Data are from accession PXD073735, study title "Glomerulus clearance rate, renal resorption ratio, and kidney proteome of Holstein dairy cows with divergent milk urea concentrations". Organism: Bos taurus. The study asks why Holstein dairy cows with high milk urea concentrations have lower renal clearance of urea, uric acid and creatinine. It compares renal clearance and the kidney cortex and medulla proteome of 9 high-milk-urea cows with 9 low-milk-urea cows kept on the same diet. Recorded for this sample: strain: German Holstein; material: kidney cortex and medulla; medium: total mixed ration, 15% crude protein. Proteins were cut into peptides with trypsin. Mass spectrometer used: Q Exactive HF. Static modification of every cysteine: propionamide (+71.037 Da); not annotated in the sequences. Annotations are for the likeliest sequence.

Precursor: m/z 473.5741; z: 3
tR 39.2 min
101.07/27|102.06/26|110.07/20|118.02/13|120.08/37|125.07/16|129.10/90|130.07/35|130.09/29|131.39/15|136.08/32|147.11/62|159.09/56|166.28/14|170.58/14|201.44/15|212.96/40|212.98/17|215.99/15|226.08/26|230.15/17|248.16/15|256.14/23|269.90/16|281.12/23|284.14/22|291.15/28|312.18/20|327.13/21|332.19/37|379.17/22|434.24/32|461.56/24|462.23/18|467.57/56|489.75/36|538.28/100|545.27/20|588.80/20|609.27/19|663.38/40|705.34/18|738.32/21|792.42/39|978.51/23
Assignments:
| m/z | ion |
|---|---|
| 147.11 | y1 |
| 248.16 | y2 |
| 434.24 | y3 |
| 663.38 | y5 |
| 332.19 | y5++ |
| 792.42 | y6 |
| 978.51 | y7 |
| 489.75 | y7++ |
| 538.28 | y8++ |
| 588.80 | y9++ |
| 129.10 | y1-H2O |
| 130.09 | y1-NH3 |
| 230.15 | y2-H2O |
| 226.08 | b2-NH3 |
| 327.13 | b3-NH3 |
| 609.27 | b5-H2O |
| 738.32 | b6-H2O |
| 101.07 | a1 |
| 467.57 | parent-H2O+++ |
| 256.14 | PW-CO internal |
| 284.14 | PW internal |
| 545.27 | WETK internal |
| 102.06 | Imm-E |
| 159.09 | Imm-W |
Candidate: QNTPWETKWTK
How sure: 99%
Alternative assignments: none
PTMs: none
Molecular formula: C65H95N17O19
Share of listed intensity explained: 65%
Bond coverage: 8 of 10
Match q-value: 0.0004
Stretches of unproven order: Q1-N2, T7-K8